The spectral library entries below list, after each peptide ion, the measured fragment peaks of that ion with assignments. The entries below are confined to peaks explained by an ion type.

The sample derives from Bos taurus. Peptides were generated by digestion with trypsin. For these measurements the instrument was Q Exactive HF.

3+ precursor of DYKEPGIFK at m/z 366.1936
561.3376/215 <y(5)>
536.2340/180 <b(4)>
518.2258/92 <b(4)-H2O>
464.2867/236 <y(4)>
421.2069/32 <internal YKE>
415.2334/31 <internal PGIF>
412.2160/26 <internal KEPG>
409.7396/69 <y(7)(2+)>
407.2641/91 <y(3)>
401.2272/43 <y(7)-NH3(2+)>
389.1801/51 <b(3)-H2O>
379.1949/26 <a(3)>
294.1806/593 <y(2)>
292.1667/45 <internal YK>
281.1734/146 <y(5)(2+)>
279.0975/32 <b(2)>
277.1553/26 <y(2)-NH3>
276.1722/91 <y(2)-H2O>
268.1657/80 <internal PGI>
261.1597/40 <internal IF>
258.1445/35 <internal KE>
251.1022/573 <a(2)>
240.1335/90 <internal KE-H2O>
233.1650/69 <internal IF-CO>
204.1355/30 <y(3)(2+)>
171.1121/31 <internal GI>
155.0813/61 <internal PG>
147.5930/21 <y(2)(2+)>
147.1126/512 <y(1)>
143.1174/54 <internal GI-CO>
136.0755/300 <Y immonium>
130.0862/245 <y(1)-NH3>
129.1022/999 <y(1)-H2O>
120.0808/292 <F immonium>
102.0551/181 <E immonium>
101.1076/58 <K immonium>
88.0396/334 <a(1)>
86.0967/959 <L/I immonium>
84.0811/661 <K-NH3 immonium>
84.0449/93 <E-H2O immonium>
P(correct): 99%

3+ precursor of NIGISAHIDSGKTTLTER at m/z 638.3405
1220.6432/148 <y(11)>
1107.5538/229 <y(10)>
843.4409/999 <y(16)(2+)>
805.4303/93 <b(16)(2+)>
758.3961/391 <y(14)(2+)>
714.8621/132 <y(13)(2+)>
679.3485/223 <y(12)(2+)>
409.2171/88 <internal ISAH>
285.1572/86 <b(3)>
228.1338/207 <b(2)>
200.1390/968 <a(2)>
175.1187/327 <y(1)>
P(correct): 99%

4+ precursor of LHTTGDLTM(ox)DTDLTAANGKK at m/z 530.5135
1133.5775/127 <y(11)>
917.4988/261 <y(9)>
821.4088/106 <b(8)-H2O>
802.4739/235 <y(8)>
738.3755/255 <b(7)>
720.3600/233 <b(7)-H2O>
691.3285/186 <y(13)(2+)>
689.3939/578 <y(7)>
640.8063/123 <y(12)(2+)>
625.2918/685 <b(6)>
607.2836/264 <b(6)-H2O>
588.3434/999 <y(6)>
567.2936/246 <y(11)(2+)>
558.2890/141 <y(11)-H2O(2+)>
517.3066/426 <y(5)>
446.2727/191 <y(4)>
360.6862/72 <b(7)-H2O(2+)>
352.1967/141 <b(3)>
345.2005/121 <y(7)(2+)>
332.2285/130 <y(3)>
332.1086/134 <internal DTD>
314.0969/90 <internal DTD-H2O>
275.2078/92 <y(2)>
251.1498/536 <b(2)>
147.1128/192 <y(1)>
P(correct): 99%

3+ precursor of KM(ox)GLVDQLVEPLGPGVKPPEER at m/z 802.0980
1275.7101/402 <y(12)>
1138.5944/179 <y(21)(2+)>
1129.5876/457 <b(10)>
1065.5802/692 <y(10)>
1065.0828/209 <y(20)(2+)>
1009.5500/535 <y(9) M+1>
1008.5469/503 <y(9)>
930.4924/285 <y(17)(2+)>
901.4738/236 <b(8)>
808.9517/157 <y(15)(2+)>
796.4258/162 <p-NH3(3+)>
788.3948/169 <b(7)>
780.7676/766 <p-CH4SO(3+)>
752.4124/169 <y(14)(2+)>
638.3591/999 <y(12)(2+)>
627.3097/912 <y(5)>
533.2811/483 <y(10)(2+)>
530.2512/160 <y(4)>
504.7765/461 <y(9)(2+)>
385.2098/980 <internal GLVD>
304.1616/392 <y(2)>
270.1797/731 <internal GLV>
175.1188/203 <y(1)>
P(correct): 99%

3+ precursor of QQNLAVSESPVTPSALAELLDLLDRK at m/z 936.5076
1852.0276/159 <y(17) M+1>
1851.0400/113 <y(17)>
1654.9310/191 <y(15)>
1553.8944/999 <y(14)>
1185.6903/328 <y(10)>
1162.6459/360 <y(22)(2+)>
1127.1315/460 <y(21)(2+)>
1114.6284/191 <y(9)>
1077.5863/731 <y(20)(2+)>
1034.0695/102 <y(19)(2+)>
985.6072/116 <y(8)>
969.5640/350 <y(18)(2+)>
940.4297/127 <b(9)-NH3>
939.4452/166 <b(9)-H2O>
930.5047/367 <p-H2O(3+)>
926.0335/544 <y(17)(2+)>
827.9709/221 <y(15)(2+)>
777.4532/447 <y(14)(2+)>
759.4313/189 <y(6)>
654.3535/112 <b(6)>
644.4108/273 <y(5)>
637.3369/229 <b(6)-NH3>
636.3430/201 <b(6)-H2O>
555.2875/188 <b(5)>
538.2625/444 <b(5)-NH3>
537.2802/172 <b(5)-H2O>
484.2592/89 <b(4)>
467.2253/728 <b(4)-NH3>
466.2391/195 <b(4)-H2O>
418.2384/125 <y(3)>
387.1908/80 <internal AVSE>
385.2078/99 <internal SPVT>
369.2166/86 <internal PSAL>
354.1393/686 <b(3)-NH3>
303.2142/315 <y(2)>
299.1725/180 <internal NLA>
298.1771/222 <internal PVT>
257.1253/187 <b(2)>
240.0982/246 <b(2)-NH3>
239.1142/95 <b(2)-H2O>
228.1349/243 <internal NL>
201.1233/164 <internal VT>
200.1398/143 <internal NL-CO>
197.1287/115 <internal PV>
P(correct): 99%

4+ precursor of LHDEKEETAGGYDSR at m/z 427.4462
654.2836/45 <y(6)>
597.2581/46 <y(5)>
575.2609/32 <b(11)-H2O(2+)>
540.2426/69 <y(4)>
495.2204/31 <b(4)>
491.7264/55 <b(8)(2+)>
483.2165/39 <b(8)-NH3(2+)>
482.7214/46 <b(8)-H2O(2+)>
441.1991/28 <b(7)(2+)>
377.1776/539 <y(3)>
366.1791/39 <b(3)>
359.1675/47 <y(3)-H2O>
270.6237/42 <y(4)(2+)>
262.1505/551 <y(2)>
251.1501/202 <b(2)>
223.1551/54 <a(2)>
175.1184/251 <y(1)>
158.0923/62 <y(1)-NH3>
136.0755/999 <Y immonium>
P(correct): 99%